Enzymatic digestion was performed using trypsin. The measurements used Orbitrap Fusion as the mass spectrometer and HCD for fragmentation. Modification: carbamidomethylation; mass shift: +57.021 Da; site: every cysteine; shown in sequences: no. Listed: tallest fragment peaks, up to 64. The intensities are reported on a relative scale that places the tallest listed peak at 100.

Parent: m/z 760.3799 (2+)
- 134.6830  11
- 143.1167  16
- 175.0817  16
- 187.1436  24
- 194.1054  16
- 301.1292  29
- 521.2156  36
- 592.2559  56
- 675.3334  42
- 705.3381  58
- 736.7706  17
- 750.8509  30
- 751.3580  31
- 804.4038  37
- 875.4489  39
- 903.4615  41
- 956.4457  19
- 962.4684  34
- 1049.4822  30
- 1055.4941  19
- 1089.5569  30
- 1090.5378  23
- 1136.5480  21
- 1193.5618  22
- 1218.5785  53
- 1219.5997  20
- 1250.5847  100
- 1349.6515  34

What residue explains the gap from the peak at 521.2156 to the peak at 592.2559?
Gap of 71.0403 observed, consistent with residue mass 71.0371 for alanine (A).

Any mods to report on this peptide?
No.

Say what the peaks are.
y4+ at 521.22, y5+ +A at 592.26, y6+ +L at 705.34, y7+ +V at 804.40, y8+ +A at 875.45, y9+ +S at 962.47, y11+ +SS at 1136.55, y12+ +G at 1193.56, y13+ +G at 1250.58, y14+ +V at 1349.65, y14++ at 675.33, a2+ at 143.12

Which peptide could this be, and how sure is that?
AVVGGSSSAVLAGECR, 99%

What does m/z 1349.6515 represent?
m/z 1349.6515: y14+, the last 14 residues (VGGSSSAVLAGECR), charge 1+.

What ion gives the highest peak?
You are looking at y13+ at m/z 1250.5847, which corresponds to the last 13 residues (GGSSSAVLAGECR), charge 1+.

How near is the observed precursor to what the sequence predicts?
The error is -0.5 ppm, given a calculated m/z of 760.3803.

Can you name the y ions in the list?
y4, y5, y6, y7, y8, y9, y11, y12, y13 and y14.